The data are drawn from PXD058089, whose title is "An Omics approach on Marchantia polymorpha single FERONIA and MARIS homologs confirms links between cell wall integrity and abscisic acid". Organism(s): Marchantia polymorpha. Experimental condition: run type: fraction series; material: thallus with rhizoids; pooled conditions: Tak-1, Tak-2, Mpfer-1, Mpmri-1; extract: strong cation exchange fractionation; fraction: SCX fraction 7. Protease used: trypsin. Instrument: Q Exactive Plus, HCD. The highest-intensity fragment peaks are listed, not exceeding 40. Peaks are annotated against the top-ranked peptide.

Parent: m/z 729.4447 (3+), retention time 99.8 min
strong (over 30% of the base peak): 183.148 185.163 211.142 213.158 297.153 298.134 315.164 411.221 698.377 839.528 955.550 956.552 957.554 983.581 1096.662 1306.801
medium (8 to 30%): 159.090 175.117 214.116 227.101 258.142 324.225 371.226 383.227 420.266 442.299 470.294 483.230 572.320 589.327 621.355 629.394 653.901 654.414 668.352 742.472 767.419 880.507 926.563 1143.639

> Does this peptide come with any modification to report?
None.

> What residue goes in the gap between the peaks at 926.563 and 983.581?
Gap of 57.018 observed, consistent with residue mass 57.021 for glycine (G).

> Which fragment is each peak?
y1	175.117
y5	629.394
y6	742.472
y7	839.528
y7++	420.266
y8	926.563
y9	983.581
y10	1096.662
y12	1306.801
y12++	653.901
b2	213.158
b4	371.226
b5	470.294
b8	767.419
b9	880.507
a2	185.163
a5	442.299
IP-CO internal	183.148
IP internal	211.142
PE internal	227.101
VTG internal	258.142
IPI internal	324.225
PEAI internal	411.221
PEAIPI internal	621.355

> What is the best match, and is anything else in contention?
IVTGVPEAIPIIGSPLVELLR
Confidence in the match: 99%

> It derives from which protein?
Cytochrome b6 (petB, P06248), residues 150 to 170.

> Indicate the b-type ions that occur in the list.
b2, b4, b5, b8 and b9.